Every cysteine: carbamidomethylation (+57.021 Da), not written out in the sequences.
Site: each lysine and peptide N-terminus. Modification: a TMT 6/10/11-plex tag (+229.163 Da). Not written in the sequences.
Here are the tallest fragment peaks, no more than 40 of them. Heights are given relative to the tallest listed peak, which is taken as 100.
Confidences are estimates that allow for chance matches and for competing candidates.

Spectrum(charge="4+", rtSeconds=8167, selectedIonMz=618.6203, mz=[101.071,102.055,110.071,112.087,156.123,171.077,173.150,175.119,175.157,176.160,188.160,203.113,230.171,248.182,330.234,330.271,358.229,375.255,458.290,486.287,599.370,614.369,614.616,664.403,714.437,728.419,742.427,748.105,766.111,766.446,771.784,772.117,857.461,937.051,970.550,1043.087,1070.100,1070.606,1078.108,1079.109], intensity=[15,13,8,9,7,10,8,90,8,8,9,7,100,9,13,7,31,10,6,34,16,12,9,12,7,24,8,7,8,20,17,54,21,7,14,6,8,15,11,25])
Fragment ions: 175.119 is y(1) +R, 937.051 is y(11)²⁺, 358.229 is b(1) +Q, 486.287 is b(2) +Q, 599.370 is b(3) +L, 728.419 is b(4) +E, 857.461 is b(5) +E, 970.550 is b(6) +L, 664.403 is b(7)²⁺ +K, 766.446 is b(13)³⁺, 330.234 is a(1), 458.290 is a(2), 614.369 is prec-NH3⁴⁺, 714.437 is internal QKLD, 101.071 is Imm-Q, 102.055 is Imm-E, 112.087 is Imm-R-NH3, 230.171 is cleaved tag, 614.616 is prec-NH3⁴⁺ isotope
Plausible peptides:
1. QQLEELKQQQKLDR: almost certain
Chemical formula: C99[13C]12H190N27[15N]3O32; Mass error: +1.8 ppm; Explained intensity: 64%; Protein match: Guanine nucleotide-binding protein-like 3 (Gnl3, Q8CI11); Order not shown by the fragments: Q8-D13

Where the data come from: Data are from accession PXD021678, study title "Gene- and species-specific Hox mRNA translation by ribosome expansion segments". Species sampled: Mus musculus. The sample: strain: C3H/10T1/2; material: cell lysate; extract: 4xS1m aptamer RNA pulldown, RNase A eluate. Proteins were cut into peptides with trypsin. Data were collected with HCD fragmentation on LTQ Orbitrap Elite.